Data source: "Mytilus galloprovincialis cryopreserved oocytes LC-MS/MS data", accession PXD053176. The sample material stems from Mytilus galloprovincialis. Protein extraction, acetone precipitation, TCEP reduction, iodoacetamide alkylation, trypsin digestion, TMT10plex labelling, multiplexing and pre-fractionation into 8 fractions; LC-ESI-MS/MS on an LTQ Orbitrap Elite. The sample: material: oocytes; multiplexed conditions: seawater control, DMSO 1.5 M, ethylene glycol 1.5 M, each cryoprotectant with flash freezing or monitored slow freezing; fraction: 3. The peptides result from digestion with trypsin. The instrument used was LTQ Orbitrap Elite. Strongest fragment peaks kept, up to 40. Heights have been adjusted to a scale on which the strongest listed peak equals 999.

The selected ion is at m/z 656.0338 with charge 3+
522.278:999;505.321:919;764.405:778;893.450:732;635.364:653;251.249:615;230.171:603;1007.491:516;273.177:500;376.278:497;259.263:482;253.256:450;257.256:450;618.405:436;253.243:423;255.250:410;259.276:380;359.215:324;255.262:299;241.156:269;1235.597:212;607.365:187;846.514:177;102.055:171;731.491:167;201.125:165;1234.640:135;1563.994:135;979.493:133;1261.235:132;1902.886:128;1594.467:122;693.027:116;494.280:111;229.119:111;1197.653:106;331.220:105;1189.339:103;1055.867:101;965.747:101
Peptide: [+229.1629]-EYIEENLDLLEK[+229.1629] 99%
Elemental formula: C83[13C]8H146N16[15N]2O29
Calculated mass: 1965.0712 Da
Cleavages seen: 11 of 11
Protein's organism: Mytilus galloprovincialis
Observed mass: 1965.080 Da
Fragment matches: {"y1": 376.278, "y2": 505.321, "y3": 618.405, "y4": 731.491, "y5": 846.514, "b1": 359.215, "b2": 522.278, "b3": 635.364, "b4": 764.405, "b5": 893.450, "b6": 1007.491, "b8": 1235.597, "a1": 331.220, "a2": 494.280, "a3": 607.365, "a6": 979.493, "int(LD-CO)": 201.125, "int(LD)": 229.119, "imm E": 102.055, "whole tag": 230.171}